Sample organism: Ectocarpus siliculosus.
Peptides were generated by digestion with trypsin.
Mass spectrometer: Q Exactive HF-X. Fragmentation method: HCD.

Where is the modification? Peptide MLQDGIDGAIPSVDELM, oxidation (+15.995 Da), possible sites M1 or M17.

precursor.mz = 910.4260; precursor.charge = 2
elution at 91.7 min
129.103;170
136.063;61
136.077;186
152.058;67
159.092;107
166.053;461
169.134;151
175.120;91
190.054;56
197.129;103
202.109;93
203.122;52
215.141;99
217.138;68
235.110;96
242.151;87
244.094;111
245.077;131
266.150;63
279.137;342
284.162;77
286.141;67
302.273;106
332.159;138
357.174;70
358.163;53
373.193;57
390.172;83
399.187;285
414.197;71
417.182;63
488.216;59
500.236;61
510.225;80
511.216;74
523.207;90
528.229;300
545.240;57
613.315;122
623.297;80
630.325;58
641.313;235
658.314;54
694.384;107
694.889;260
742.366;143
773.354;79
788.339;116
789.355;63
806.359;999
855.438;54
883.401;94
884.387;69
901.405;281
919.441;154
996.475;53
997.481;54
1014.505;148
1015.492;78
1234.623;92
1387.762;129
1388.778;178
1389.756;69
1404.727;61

When tested against y1 at 166.053, y2 at 279.137 and y7 at 806.359, the placement at M17 holds and the placement at M1 does not. Position of the modification: M17. Written out: MLQDGIDGAIPSVDELM[Oxidation].

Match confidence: 99%
Peak labels:
166.053	y1
215.141	y2-CH4SO
217.138	a2
242.151	int(LQ)
244.094	int(QD)
245.077	int(DE)
266.150	int(PSV-H2O)
279.137	y2
284.162	int(PSV)
286.141	int(DGI)
357.174	int(LQD)
358.163	int(DEL)
373.193	b3
390.172	y3-H2O
399.187	int(PSVD)
414.197	int(LQDG)
488.216	b4
523.207	y4
528.229	int(PSVDE)
545.240	b5
630.325	a6
641.313	int(PSVDEL)
658.314	b6
742.366	y7-CH4SO
773.354	b7
788.339	y7-H2O
806.359	y7
883.401	b9-H2O
884.387	b9-NH3
901.405	b9
919.441	y8
996.475	b10-H2O
997.481	b10-NH3
1014.505	b10